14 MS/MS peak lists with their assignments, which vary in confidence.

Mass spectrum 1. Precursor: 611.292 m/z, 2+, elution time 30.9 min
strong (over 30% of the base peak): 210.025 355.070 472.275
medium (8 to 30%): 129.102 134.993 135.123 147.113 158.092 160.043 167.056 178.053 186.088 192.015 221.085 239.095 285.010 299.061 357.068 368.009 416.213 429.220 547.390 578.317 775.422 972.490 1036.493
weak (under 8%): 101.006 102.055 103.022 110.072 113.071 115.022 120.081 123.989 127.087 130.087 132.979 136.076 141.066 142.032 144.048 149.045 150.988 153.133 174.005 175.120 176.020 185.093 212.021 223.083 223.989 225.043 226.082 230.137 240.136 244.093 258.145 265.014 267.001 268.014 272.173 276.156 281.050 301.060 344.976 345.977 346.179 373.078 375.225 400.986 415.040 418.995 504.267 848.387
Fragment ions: 147.113 -> y1 +K, 276.156 -> y2 +E, 375.225 -> y3 +V, 504.267 -> y4 +E, 775.422 -> y7 +TGI, 1036.493 -> y10 +GGM(ox), 186.088 -> b2 +NA, 129.102 -> y1-H2O, 130.087 -> y1-NH3, 258.145 -> y2-H2O, 226.082 -> b3-NH3, 158.092 -> a2, 102.055 -> imm(E)
Peptide call: NAGGM(ox)TGIEVEK
Posterior probability: 90%
Bonds covered: 6 of 11; Stretches of unproven order: N1-A2, G3-M5, T6-I8

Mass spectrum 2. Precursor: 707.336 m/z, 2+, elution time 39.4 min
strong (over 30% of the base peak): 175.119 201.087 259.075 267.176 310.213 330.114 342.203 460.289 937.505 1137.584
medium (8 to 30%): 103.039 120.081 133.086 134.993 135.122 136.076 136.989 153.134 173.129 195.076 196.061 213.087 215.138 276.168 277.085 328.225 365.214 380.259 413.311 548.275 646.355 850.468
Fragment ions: 175.119 -> y1 +R, 276.168 -> y2 +T, 460.289 -> y4 +AI, 850.468 -> y7 +YNI, 937.505 -> y8 +S, 1137.584 -> y10 +AE, 277.085 -> b2 +EM(ox), 213.087 -> b2-CH4SO, 259.075 -> b2-H2O, 330.114 -> b3-H2O, 201.087 -> internal-AE, 215.138 -> internal-IT, 136.076 -> imm(Y)
Peptide call: EM(ox)AESYNIAITR
Posterior probability: 99%
Bonds covered: 6 of 11; Stretches of unproven order: E1-M2, A3-E4, Y6-I8, A9-I10

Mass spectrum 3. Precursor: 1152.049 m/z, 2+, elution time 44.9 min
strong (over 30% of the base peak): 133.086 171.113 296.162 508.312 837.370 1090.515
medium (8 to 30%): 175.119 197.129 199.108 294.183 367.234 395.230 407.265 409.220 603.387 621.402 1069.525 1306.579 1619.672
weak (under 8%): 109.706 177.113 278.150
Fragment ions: 175.119 -> y1 +R, 409.220 -> y3 +FS, 837.370 -> y7, 1090.515 -> y10 +GPV, 1306.579 -> y12 +SE, 199.108 -> b2 +TP, 296.162 -> b3 +P, 395.230 -> b4 +V, 508.312 -> b5 +L, 621.402 -> b6 +I, 278.150 -> b3-H2O, 603.387 -> b6-H2O, 171.113 -> a2, 367.234 -> a4, 197.129 -> internal-PV, 294.183 -> internal-PPV, 407.265 -> internal-PPVL
Peptide call: TPPVLIM(ox)NDSEGPVPSEDFSR
Posterior probability: 99%
Bonds covered: 10 of 20; Stretches of unproven order: T1-P2, M7-D9, S10-E11, G12-V14, P15-D18, F19-S20

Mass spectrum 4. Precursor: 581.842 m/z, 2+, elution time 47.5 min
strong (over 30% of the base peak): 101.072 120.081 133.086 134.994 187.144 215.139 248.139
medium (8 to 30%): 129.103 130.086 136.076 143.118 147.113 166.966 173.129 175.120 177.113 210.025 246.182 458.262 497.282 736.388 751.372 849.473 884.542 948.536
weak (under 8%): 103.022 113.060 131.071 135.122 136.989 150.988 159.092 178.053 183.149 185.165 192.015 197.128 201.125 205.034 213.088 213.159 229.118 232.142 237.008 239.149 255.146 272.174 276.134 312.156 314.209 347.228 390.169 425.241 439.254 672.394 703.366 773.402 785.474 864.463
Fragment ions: 147.113 -> y1 +K, 246.182 -> y2 +V, 347.228 -> y3 +T, 736.388 -> y6 +M(ox)EI, 849.473 -> y7 +L, 425.241 -> y7++, 948.536 -> y8 +V, 215.139 -> b2 +TL, 314.209 -> b3 +V, 703.366 -> b6 +LM(ox)E, 129.103 -> y1-H2O, 130.086 -> y1-NH3, 672.394 -> y6-CH4SO, 785.474 -> y7-CH4SO, 884.542 -> y8-CH4SO, 197.128 -> b2-H2O, 187.144 -> a2, 390.169 -> internal-LM(ox)E
Peptide call: TLVLM(ox)EITVK
Posterior probability: 99%
Bonds covered: 7 of 9; Stretches of unproven order: T1-L2, M5-E6

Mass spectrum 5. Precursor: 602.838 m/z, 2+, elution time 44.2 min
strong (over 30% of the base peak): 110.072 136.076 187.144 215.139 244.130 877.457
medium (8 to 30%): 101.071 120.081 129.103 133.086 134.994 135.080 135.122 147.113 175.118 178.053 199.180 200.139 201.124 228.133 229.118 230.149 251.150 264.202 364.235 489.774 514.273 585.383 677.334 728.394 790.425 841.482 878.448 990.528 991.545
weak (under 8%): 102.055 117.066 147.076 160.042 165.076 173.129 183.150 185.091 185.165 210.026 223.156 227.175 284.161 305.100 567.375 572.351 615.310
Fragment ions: 175.118 -> y1 +R, 514.273 -> y4 +HTT, 677.334 -> y5 +Y, 790.425 -> y6 +I, 877.457 -> y7 +S, 990.528 -> y8 +L, 215.139 -> b2 +TL, 187.144 -> a2, 173.129 -> internal-LS-CO, 199.180 -> internal-LL-CO, 201.124 -> internal-LS, 227.175 -> internal-LL, 110.072 -> imm(H), 136.076 -> imm(Y)
Peptide call: TLLSIYHTTR
Posterior probability: 99%
Bonds covered: 6 of 9; Stretches of unproven order: T1-L2, H7-T9

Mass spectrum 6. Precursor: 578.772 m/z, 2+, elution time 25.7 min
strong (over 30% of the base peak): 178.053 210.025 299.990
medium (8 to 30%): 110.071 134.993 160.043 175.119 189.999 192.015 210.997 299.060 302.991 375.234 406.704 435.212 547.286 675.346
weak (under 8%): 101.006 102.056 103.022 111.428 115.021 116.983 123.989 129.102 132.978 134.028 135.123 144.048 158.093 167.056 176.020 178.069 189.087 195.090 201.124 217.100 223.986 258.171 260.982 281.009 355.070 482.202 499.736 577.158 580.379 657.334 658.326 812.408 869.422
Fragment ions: 175.119 -> y1 +R, 375.234 -> y3 +SL, 547.286 -> y5 +GD, 675.346 -> y6 +Q, 812.408 -> y7 +H, 406.704 -> y7++, 869.422 -> y8 +G, 435.212 -> y8++, 499.736 -> y9++ +E, 482.202 -> b5, 158.093 -> y1-NH3, 657.334 -> y6-H2O, 658.326 -> y6-NH3, 102.056 -> imm(E), 110.071 -> imm(H)
Peptide call: ASEGHQGDSLR
Posterior probability: 99%
Bonds covered: 7 of 10; Stretches of unproven order: A1-S2, G7-D8, S9-L10

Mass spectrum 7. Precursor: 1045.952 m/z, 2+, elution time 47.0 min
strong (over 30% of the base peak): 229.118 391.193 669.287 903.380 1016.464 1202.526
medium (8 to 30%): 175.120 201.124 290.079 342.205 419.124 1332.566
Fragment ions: 175.120 -> y1 +R, 391.193 -> y3 +SE, 669.287 -> y5 +YD, 903.380 -> y7 +SF, 1016.464 -> y8 +L, 1202.526 -> y10 +GE, 229.118 -> b2 +VE, 342.205 -> b3 +L, 201.124 -> a2, 290.079 -> internal-EC(cam), 419.124 -> internal-EC(cam)E
Peptide call: VELEC(cam)EEGELSFYDSER
Posterior probability: 99%
Bonds covered: 8 of 16; Stretches of unproven order: V1-E2, E4-E7, G8-E9, S11-F12, Y13-D14, S15-E16

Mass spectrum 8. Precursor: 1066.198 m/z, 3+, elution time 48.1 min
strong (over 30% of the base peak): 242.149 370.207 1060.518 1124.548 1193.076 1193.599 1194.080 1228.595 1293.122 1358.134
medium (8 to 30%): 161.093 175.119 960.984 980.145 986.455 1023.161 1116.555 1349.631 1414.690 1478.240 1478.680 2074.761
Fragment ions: 175.119 -> y1 +R, 1349.631 -> y12, 1060.518 -> y19++, 1124.548 -> y20++ +Q, 1193.076 -> y21++ +H, 1228.595 -> y22++ +A, 1293.122 -> y23++ +E, 242.149 -> b2 +IQ, 370.207 -> b3 +Q
Peptide call: IQQLEEAHQAETEALRHELAEATASQHR
Posterior probability: 90%
Bonds covered: 9 of 27; Stretches of unproven order: I1-Q2, L4-E5, A10-R16, H17-H27

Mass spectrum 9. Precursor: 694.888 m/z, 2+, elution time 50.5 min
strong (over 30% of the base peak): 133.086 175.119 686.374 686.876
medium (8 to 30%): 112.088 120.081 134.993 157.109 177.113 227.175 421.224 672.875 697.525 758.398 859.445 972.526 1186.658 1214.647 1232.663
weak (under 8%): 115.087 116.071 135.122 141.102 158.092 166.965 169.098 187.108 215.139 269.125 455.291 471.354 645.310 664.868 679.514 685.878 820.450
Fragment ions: 175.119 -> y1 +R, 1232.663 -> y10, 645.310 -> b5, 758.398 -> b6 +I, 859.445 -> b7 +T, 972.526 -> b8 +L, 1214.647 -> b10 +IE, 157.109 -> y1-H2O, 158.092 -> y1-NH3, 421.224 -> b7-H2O++, 1186.658 -> a10, 685.878 -> p-H2O++, 686.374 -> p-NH3++, 112.088 -> imm(R-NH3), 686.876 -> p-NH3++ iso1
Peptide call: RC(cam)NTLITLIER
Posterior probability: 99%
Bonds covered: 6 of 10; Stretches of unproven order: C2-L5, I9-E10

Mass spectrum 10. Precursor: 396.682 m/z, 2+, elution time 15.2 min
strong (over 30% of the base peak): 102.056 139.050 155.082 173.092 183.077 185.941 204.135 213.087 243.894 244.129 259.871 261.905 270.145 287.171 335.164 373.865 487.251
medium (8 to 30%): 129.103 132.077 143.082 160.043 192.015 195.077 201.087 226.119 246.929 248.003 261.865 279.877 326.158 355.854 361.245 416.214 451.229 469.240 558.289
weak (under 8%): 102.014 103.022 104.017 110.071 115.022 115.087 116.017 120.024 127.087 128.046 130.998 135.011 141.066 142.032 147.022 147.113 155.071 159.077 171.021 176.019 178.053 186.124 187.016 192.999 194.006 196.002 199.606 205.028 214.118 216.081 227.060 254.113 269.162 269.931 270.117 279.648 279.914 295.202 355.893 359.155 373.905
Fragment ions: 147.113 -> y1 +K, 487.251 -> y4 +DPQ, 244.129 -> y4++, 159.077 -> b2 +TG, 129.103 -> y1-H2O, 469.240 -> y4-H2O, 141.066 -> b2-H2O
Peptide call: TGM(ox)DPQK
Posterior probability: 80%

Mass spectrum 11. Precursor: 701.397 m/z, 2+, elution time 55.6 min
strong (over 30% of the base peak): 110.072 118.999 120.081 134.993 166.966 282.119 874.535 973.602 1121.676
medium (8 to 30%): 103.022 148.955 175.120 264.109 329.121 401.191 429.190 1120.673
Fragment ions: 175.120 -> y1 +R, 874.535 -> y8, 973.602 -> y9 +V, 1120.673 -> y10 +F, 282.119 -> b3 +SGH, 429.190 -> b4 +F, 264.109 -> b3-H2O, 401.191 -> a4, 110.072 -> imm(H), 120.081 -> imm(F)
Peptide call: SGHFVSVLSVLTR
Posterior probability: 90%
Bonds covered: 4 of 12; Stretches of unproven order: S1-H3, S6-T12

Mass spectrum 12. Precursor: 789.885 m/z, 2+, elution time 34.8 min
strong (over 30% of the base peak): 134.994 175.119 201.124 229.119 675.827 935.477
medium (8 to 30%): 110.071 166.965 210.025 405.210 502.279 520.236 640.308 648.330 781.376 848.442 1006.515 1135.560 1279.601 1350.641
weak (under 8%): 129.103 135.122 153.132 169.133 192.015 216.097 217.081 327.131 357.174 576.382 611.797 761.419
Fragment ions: 175.119 -> y1 +R, 405.210 -> y3 +TE, 520.236 -> y4 +D, 648.330 -> y5 +K, 761.419 -> y6 +L, 848.442 -> y7 +S, 935.477 -> y8 +S, 1006.515 -> y9 +A, 1135.560 -> y10 +E, 611.797 -> y11++ +S, 1279.601 -> y12 +G, 640.308 -> y12++, 1350.641 -> y13 +A, 675.827 -> y13++, 229.119 -> b2 +DI, 357.174 -> b4 +AG, 201.124 -> a2, 781.376 -> p-NH3++, 216.097 -> internal-AGS, 217.081 -> internal-SE
Peptide call: DIAGSEASSLKDTER
Posterior probability: 99%
Bonds covered: 12 of 14; Stretches of unproven order: D1-I2, T13-E14

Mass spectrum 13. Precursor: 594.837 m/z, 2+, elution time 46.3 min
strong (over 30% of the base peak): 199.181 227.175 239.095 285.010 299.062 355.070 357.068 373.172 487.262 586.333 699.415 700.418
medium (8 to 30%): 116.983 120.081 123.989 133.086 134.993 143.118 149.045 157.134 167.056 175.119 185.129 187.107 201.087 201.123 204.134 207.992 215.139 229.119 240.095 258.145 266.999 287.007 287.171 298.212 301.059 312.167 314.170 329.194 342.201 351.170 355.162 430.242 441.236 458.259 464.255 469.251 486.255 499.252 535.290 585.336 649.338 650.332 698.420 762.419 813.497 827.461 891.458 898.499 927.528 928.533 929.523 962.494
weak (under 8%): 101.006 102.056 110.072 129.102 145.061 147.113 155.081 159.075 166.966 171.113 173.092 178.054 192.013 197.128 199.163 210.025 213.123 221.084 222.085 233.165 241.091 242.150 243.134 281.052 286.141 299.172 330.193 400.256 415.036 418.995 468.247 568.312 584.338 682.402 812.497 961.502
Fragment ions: 147.113 -> y1 +K, 204.134 -> y2 +G, 351.170 -> y3 +M(ox), 464.255 -> y4 +I, 535.290 -> y5 +A, 649.338 -> y6 +N, 762.419 -> y7 +L, 891.458 -> y8 +E, 962.494 -> y9 +A, 227.175 -> b2 +LL, 298.212 -> b3 +A, 129.102 -> y1-H2O, 187.107 -> y2-NH3, 287.171 -> y3-CH4SO, 400.256 -> y4-CH4SO, 585.336 -> y6-CH4SO, 698.420 -> y7-CH4SO, 827.461 -> y8-CH4SO, 898.499 -> y9-CH4SO, 199.181 -> a2, 299.172 -> internal-LNA, 314.170 -> internal-LAE, 102.056 -> imm(E)
Peptide call: LLAELNAIM(ox)GK
Posterior probability: 99%
Bonds covered: 9 of 10; Stretches of unproven order: none

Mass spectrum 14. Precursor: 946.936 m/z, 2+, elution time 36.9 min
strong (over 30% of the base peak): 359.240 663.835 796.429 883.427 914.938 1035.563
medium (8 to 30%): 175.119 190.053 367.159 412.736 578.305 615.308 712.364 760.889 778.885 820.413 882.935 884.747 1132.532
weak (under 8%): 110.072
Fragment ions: 175.119 -> y1 +R, 359.240 -> y3 +LA, 796.429 -> y8, 1035.563 -> y11 +PAA, 778.885 -> y16++, 190.053 -> b1 +(ac)-M(ox), 578.305 -> y12-NH3++, 914.938 -> p-CH4SO++, 110.072 -> imm(H)
Peptide call: (ac)-M(ox)M(ox)PGETHPAAPGPADLAR
Posterior probability: 90%
Bonds covered: 6 of 17; Stretches of unproven order: P3-H7, P8-A10, P11-D15, L16-A17

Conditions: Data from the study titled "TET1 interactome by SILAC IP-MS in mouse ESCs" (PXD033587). The biological source of the sample is Mus musculus. Experimental condition: material: embryonic stem cells; silac mix: Tet1 FLAG IP (light) vs empty vector IP (heavy). Protein digestion was performed with trypsin. Note that the data were acquired on LTQ Orbitrap Velos with HCD fragmentation.